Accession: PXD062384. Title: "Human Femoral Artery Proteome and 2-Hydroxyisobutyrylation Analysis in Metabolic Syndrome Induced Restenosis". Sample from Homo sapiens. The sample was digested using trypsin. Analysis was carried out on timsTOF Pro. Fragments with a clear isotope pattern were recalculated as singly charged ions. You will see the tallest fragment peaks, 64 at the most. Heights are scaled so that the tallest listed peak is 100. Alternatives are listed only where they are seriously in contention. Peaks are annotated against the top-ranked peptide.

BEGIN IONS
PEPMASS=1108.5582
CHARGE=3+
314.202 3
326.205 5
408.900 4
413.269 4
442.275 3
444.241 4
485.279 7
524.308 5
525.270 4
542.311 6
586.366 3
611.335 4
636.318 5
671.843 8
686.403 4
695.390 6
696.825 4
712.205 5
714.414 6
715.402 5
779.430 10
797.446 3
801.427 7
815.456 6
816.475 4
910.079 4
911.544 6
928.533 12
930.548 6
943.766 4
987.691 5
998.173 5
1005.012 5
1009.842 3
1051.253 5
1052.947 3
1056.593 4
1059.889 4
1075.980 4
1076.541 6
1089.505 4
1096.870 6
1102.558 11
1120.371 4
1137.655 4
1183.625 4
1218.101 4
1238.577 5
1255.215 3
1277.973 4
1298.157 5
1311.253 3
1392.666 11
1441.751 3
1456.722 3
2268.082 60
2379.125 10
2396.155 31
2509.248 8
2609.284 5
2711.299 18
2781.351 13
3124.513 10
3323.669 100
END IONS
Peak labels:
801.427 y(7)
2268.082 y(20)
2396.155 y(21)
2509.248 y(22)
2711.299 y(24)
413.269 b(4)
542.311 b(5)
714.414 b(7)
815.456 b(8)
928.533 b(9)
1056.593 b(10)
2379.125 y(21)-NH3
524.308 b(5)-H2O
797.446 b(8)-H2O
686.403 a(7)
1102.558 precursor-H2O+++
3323.669 precursor
444.241 int(TTLQ)
Candidates:
1. VTVLEATTLQPQQSFEAHQDEAVSVTHMVK, probability 0.90
PTMs: none; Monoisotopic mass: 3322.6504 Da; Mass error: +0.7 ppm; Share of listed intensity explained: 56%; Bond coverage: 8 of 29; Source protein: Rho guanine nucleotide exchange factor 10-like protein (ARHGEF10L, Q9HCE6); Protein positions: 992-1021